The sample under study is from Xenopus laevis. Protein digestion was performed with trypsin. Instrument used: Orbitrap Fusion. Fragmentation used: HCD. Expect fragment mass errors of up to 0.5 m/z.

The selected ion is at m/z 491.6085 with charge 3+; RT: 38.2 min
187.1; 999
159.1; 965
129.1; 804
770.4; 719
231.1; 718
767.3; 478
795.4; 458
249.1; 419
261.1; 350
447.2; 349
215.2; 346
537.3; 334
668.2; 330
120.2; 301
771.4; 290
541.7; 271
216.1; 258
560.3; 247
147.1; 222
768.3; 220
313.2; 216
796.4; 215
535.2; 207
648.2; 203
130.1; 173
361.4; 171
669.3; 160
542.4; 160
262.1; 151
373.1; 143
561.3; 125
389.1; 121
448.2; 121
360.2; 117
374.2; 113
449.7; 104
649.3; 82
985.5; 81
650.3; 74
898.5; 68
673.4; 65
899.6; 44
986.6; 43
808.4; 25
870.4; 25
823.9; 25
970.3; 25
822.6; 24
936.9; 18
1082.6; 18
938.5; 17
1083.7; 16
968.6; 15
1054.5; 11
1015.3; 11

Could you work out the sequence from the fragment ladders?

The precursor sits at m/z 491.6085 with charge 3+, so the neutral mass is 1471.804 Da.

Here is the y series, read from the C-terminus and starting from water plus a proton (19.018):
y1 147.1: +128.1 = K/Q
y2 261.1: +114.0 = N
y3 360.2: +99.1 = V
y4 447.2: +87.0 = S
y5 560.3: +113.1 = L/I
y6 673.4: +113.1 = L/I
y7 770.4: +97.0 = P
y8 898.5: +128.1 = K/Q
y9 985.5: +87.0 = S
y10 1082.6: +97.1 = P
From the final y ion to the full peptide (MH+): 390.2 = a gap of unknown composition

The steps fix [gap 390.2]PS(K/Q)PLLSVN(K/Q), where a mass stands for residues that they leave open. L stands for leucine or isoleucine, which have the same mass.

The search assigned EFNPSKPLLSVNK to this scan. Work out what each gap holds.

Gap 390.2 -> EFN (390.154)
Whole peptide: calculated 1471.803 Da, measured 1471.804.

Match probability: 99%
Annotated peaks: F immonium (120.2); y1-H2O+ (129.1); y1+ (147.1); a2+ (249.1); y2+ (261.1); y3+ (360.2); b3-H2O+ (373.1); y4+ (447.2); y4+ iso1 (448.2); y8++ (449.7); y10++ (541.7); y5+ (560.3); y6+ (673.4); y7+ (770.4); y7+ iso1 (771.4); y8+ (898.5); y8+ iso1 (899.6); y9+ (985.5); y9+ iso1 (986.6); y10+ (1082.6)